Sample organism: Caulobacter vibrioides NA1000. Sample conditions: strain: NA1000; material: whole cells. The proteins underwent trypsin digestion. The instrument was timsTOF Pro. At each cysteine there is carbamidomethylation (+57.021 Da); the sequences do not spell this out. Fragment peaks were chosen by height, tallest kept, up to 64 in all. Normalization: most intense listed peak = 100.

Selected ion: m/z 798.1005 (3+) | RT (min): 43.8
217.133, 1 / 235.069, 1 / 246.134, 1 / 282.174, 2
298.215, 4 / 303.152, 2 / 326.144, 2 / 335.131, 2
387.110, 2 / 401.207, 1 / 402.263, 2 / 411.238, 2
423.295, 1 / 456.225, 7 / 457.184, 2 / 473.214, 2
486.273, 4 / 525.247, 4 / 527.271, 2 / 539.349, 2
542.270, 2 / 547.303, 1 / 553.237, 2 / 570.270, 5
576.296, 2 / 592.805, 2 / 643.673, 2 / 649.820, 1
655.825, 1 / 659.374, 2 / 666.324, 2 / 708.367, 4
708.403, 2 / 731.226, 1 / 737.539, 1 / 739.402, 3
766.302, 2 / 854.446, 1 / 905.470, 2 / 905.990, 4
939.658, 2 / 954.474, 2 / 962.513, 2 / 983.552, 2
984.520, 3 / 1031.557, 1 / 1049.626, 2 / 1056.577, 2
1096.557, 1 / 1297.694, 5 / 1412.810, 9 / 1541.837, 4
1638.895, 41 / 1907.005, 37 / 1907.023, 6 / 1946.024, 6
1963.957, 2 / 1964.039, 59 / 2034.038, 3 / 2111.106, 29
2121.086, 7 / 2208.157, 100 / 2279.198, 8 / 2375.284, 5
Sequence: LAPFGPGNPEPLFALSQVRPER, probability 90%
Mods: none
Backbone bonds with an ion: 10 of 21
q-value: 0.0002
Taxon: Caulobacter vibrioides
Measured neutral mass: 2391.280 Da
Stretches of unproven order: G7-N8, P11-R19, P20-R22
Peak identities:
217.133, 1 <?> / 235.069, 1 <?> / 246.134, 1 <?> / 282.174, 2 <?>
298.215, 4 <?> / 303.152, 2 <?> / 326.144, 2 <int. GPGN> / 335.131, 2 <?>
387.110, 2 <?> / 401.207, 1 <y3> / 402.263, 2 <?> / 411.238, 2 <b4-H2O>
423.295, 1 <?> / 456.225, 7 <int. PFGPG> / 457.184, 2 <?> / 473.214, 2 <?>
486.273, 4 <b5> / 525.247, 4 <?> / 527.271, 2 <?> / 539.349, 2 <?>
542.270, 2 <?> / 547.303, 1 <?> / 553.237, 2 <?> / 570.270, 5 <int. PFGPGN>
576.296, 2 <?> / 592.805, 2 <?> / 643.673, 2 <?> / 649.820, 1 <?>
655.825, 1 <?> / 659.374, 2 <?> / 666.324, 2 <?> / 708.367, 4 <?>
708.403, 2 <?> / 731.226, 1 <?> / 737.539, 1 <?> / 739.402, 3 <?>
766.302, 2 <?> / 854.446, 1 <y7-NH3> / 905.470, 2 <y16^2> / 905.990, 4 <?>
939.658, 2 <?> / 954.474, 2 <?> / 962.513, 2 <?> / 983.552, 2 <?>
984.520, 3 <?> / 1031.557, 1 <?> / 1049.626, 2 <?> / 1056.577, 2 <?>
1096.557, 1 <?> / 1297.694, 5 <?> / 1412.810, 9 <y12> / 1541.837, 4 <y13>
1638.895, 41 <y14> / 1907.005, 37 <y17> / 1907.023, 6 <?> / 1946.024, 6 <y18-H2O>
1963.957, 2 <?> / 1964.039, 59 <y18> / 2034.038, 3 <?> / 2111.106, 29 <y19>
2121.086, 7 <?> / 2208.157, 100 <y20> / 2279.198, 8 <y21> / 2375.284, 5 <?>